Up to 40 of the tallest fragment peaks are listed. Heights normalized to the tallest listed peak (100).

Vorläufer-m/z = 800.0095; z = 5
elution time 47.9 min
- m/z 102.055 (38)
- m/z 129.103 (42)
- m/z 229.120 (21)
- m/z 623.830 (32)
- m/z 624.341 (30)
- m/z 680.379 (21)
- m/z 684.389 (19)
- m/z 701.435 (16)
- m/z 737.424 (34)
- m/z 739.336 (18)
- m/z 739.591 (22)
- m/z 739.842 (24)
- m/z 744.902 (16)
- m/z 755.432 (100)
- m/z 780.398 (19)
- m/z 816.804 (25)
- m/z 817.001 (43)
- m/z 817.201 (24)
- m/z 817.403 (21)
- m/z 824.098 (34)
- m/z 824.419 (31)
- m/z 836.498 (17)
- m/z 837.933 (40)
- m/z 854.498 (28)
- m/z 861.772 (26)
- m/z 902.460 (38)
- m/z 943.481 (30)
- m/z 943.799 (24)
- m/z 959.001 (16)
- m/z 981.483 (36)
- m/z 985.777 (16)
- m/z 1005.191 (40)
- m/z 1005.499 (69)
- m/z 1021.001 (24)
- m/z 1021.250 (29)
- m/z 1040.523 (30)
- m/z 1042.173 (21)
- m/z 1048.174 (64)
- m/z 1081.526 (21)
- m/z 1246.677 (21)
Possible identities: {"EKLIEAAVEADDELMMKYLEGEELSSEEIKQGLQK": "90%"}
Error: +11.7 ppm
Fragment ions: a1 102.06, y1-18 129.10, internal VE 229.12, y11^2 623.83, y12^2 680.38, b6 684.39, y6 701.44, b7-18 737.42, y13^2 744.90, b7 755.43, y20^3 780.40, b8-18 836.50, y15^2 837.93, b8 854.50, y22^3 861.77, y16^2 902.46, y17^2 959.00, y25^3 981.48, y18^2 1040.52, y27^3 1048.17, y11 1246.68

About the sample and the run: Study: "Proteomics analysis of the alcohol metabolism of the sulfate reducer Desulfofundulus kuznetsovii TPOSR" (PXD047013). Sample organism: Desulfofundulus sp. TPOSR. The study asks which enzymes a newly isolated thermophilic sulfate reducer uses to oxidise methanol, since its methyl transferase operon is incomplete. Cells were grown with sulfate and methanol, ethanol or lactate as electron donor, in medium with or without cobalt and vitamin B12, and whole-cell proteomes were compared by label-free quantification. Experimental condition: strain: TPOSR (DSM 110707); genome: GCF_011393055.1; material: cells; treatment: methanol (20 mM) as electron donor; time: mid-exponential phase. Cleavage enzyme: trypsin. Acquisition: HCD on Orbitrap Exploris 480.